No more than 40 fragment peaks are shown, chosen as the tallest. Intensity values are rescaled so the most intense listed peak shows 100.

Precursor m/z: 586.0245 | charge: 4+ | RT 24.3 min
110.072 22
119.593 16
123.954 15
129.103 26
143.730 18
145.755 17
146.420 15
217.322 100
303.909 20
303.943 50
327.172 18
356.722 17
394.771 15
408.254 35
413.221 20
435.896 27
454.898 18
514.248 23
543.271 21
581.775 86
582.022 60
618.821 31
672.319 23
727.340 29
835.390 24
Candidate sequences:
- AKRPKPHC[Carbamidomethyl]FNC[Carbamidomethyl]GSEEHQMK (prob. 0.90)
Modified residues: carbamidomethylation on C8 and carbamidomethylation on C11
Elemental formula: C97H153N33O29S3
Monoisotopic mass: 2340.0674 Da
Backbone bonds with an ion: 5 of 18
From protein: Zinc finger CCHC domain-containing protein 8 (Zcchc8, Q9CYA6)
Position in protein: 225-243
Neutral mass: 2340.069 Da
Peak assignments: 110.072 = immonium H, 129.103 = y1-H2O, 408.254 = b7++, 514.248 = b13+++, 543.271 = y4, 581.775 = precursor-NH3++++, 582.022 = precursor-NH3++++ M+1, 618.821 = b10++, 672.319 = y5, 835.390 = b14++

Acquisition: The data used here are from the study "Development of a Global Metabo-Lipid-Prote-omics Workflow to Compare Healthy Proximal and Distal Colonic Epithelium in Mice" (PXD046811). Sample organism: Mus musculus. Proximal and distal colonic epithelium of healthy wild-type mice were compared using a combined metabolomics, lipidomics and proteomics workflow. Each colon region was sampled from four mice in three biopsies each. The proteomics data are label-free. Recorded for this sample: genotype: wild type; health: healthy. Proteins were subjected to digestion with trypsin. Precursors were fragmented using HCD; instrument: Q Exactive HF-X.